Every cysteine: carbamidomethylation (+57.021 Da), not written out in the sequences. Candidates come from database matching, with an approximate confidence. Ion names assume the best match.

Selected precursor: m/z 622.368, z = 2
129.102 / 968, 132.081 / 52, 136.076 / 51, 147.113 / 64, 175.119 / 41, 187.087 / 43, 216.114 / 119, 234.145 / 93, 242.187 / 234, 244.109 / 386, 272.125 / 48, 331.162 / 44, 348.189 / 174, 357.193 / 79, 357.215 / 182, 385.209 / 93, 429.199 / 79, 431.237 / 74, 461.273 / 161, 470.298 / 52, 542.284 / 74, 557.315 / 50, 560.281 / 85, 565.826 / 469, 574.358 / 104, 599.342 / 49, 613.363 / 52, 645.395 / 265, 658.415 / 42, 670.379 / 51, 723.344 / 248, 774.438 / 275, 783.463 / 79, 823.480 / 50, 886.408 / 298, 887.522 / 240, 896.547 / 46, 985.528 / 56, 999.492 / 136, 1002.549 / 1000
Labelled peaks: y1 147.113; y2 234.145; y3 348.189; y4 461.273; y5 574.358; y6 645.395; y7 774.438; y8 887.522; y9 1002.549; y10^2 565.826; b2 242.187; b3 357.215; b4 470.298; b5 599.342; b6 670.379; b7 783.463; b8 896.547; y1-H2O 129.102; y3-NH3 331.162; y9-NH3 985.528; y10-NH3^2 557.315; precursor-H2O^2 613.363; internal DLEA 429.199
ID: LKDLEALLNSK
Chance of being right: 0.99
Modified residues: none
Theoretical neutral mass: 1242.7184 Da
Backbone bonds with an ion: 10 of 10
Precursor neutral mass: 1242.721 Da

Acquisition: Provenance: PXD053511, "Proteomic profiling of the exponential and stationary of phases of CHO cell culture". This sample is of Cricetulus griseus origin. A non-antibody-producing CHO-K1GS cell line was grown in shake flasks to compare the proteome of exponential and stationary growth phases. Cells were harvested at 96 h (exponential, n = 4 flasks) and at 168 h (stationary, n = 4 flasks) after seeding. Sample conditions: strain: CHO-K1GS (non-antibody producing); material: cell pellet; medium: CD FortiCHO with 4 mM L-glutamine; treatment: cycloheximide before harvest; dose: 100 µg/ml for 5 min; time: 96 h (exponential phase). The digest was prepared with trypsin. Mass spectrometer: Orbitrap Eclipse. Fragmentation method: HCD.